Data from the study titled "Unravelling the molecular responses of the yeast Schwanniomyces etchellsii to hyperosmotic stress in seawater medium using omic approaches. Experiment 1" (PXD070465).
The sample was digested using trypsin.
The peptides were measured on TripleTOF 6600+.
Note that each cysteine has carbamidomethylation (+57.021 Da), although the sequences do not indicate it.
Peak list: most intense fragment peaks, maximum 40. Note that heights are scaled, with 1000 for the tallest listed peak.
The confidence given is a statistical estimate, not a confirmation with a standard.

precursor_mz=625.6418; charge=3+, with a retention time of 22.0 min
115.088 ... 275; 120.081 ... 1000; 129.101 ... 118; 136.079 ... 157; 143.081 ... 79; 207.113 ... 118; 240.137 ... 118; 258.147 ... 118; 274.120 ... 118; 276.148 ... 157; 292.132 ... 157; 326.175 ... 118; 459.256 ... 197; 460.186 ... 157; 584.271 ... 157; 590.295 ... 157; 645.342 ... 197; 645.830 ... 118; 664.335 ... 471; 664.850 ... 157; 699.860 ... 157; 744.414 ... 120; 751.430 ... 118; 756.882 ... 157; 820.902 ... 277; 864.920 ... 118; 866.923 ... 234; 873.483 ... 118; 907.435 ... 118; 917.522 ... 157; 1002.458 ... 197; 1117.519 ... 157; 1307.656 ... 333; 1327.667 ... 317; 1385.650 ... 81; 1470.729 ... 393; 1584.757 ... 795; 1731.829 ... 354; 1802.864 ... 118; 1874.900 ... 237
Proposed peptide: FSGANAPIDEEVSVHFR (99%)
Formula: C83H123N23O27
Calculated mass: 1873.8959 Da
Error: +4.1 ppm
Matched intensity: 44%
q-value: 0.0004
Observed mass: 1873.904 Da
Peaks accounted for: immonium F (120.081), y11(2+) (664.335), y11 (1327.667), y15(2+) (820.902), parent (1874.900), y5 (645.342), b10 (1002.458), b3 (292.132), b5-17 (460.186), y12(2+) (699.860), y13(2+) (756.882), y9 (1117.519), y6 (744.414), a2 (207.113), b3-18 (274.120)